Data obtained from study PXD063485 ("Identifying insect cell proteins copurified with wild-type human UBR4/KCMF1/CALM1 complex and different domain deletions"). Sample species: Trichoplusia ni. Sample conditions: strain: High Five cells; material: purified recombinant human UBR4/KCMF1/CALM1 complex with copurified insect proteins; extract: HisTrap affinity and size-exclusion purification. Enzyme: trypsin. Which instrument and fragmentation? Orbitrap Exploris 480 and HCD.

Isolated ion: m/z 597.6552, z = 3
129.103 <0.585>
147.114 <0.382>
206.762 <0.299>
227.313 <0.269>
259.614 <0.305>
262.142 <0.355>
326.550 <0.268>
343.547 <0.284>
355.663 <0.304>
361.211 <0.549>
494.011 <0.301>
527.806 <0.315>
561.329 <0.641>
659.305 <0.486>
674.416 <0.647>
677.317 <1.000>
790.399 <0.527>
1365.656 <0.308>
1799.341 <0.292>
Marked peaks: 147.114 = y1 +K; 262.142 = y2 +D; 361.211 = y3 +V; 561.329 = y5 +TV; 674.416 = y6 +L; 677.317 = b7; 790.399 = b8 +L; 129.103 = y1-H2O; 659.305 = b7-H2O
Putative peptide: TGKTDSSLAQQLTVVDK [90%]
Molecular formula: C75H131N21O29 | Precursor error: +0.9 ppm | Cleavages seen: 7 of 16 | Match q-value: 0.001 | Precursor neutral mass: 1789.944 Da | Order taken from the database: T1-S7, A9-Q11, T13-V14